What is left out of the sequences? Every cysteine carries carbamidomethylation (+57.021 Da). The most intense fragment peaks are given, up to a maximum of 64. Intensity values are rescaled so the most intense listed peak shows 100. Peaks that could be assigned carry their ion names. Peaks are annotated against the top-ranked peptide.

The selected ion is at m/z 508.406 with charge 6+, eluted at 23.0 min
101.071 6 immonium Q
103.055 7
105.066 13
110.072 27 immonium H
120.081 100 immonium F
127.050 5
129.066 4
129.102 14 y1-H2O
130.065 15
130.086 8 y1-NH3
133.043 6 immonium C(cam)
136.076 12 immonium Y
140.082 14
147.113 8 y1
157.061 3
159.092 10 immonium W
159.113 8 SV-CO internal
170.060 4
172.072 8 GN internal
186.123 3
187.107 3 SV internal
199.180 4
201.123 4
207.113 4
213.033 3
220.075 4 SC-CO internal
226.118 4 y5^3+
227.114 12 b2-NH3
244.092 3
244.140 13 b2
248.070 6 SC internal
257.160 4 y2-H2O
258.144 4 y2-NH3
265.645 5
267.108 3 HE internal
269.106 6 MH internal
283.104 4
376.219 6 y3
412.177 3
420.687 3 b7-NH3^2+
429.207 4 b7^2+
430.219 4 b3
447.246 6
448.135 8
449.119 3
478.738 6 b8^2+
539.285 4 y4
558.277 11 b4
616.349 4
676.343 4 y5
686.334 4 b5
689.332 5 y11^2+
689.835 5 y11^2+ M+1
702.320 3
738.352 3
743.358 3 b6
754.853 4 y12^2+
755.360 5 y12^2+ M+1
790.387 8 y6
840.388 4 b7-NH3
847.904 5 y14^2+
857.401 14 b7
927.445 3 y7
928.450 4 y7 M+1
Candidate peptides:
- SRWQQGNVFSCSVMHEALHNHYTQK at M+1, probability 90%
Elemental formula: C131H194N42O39S2 | Calculated monoisotopic mass: 3043.3930 Da | Backbone bonds with an ion: 16 of 24 | Observed mass: 3044.392 Da (M+1 peak) | Residues the ladder does not order: S1-R2, F9-C11, S12-V13, H15-L18, T23-Q24

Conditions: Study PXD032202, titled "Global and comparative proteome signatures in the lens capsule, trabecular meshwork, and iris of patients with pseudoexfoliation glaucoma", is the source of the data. The sample was sourced from Homo sapiens. The sample: clinical group: pseudoexfoliation glaucoma. The proteins had been digested by trypsin. For these measurements the instrument was Q Exactive and fragmentation was done by HCD.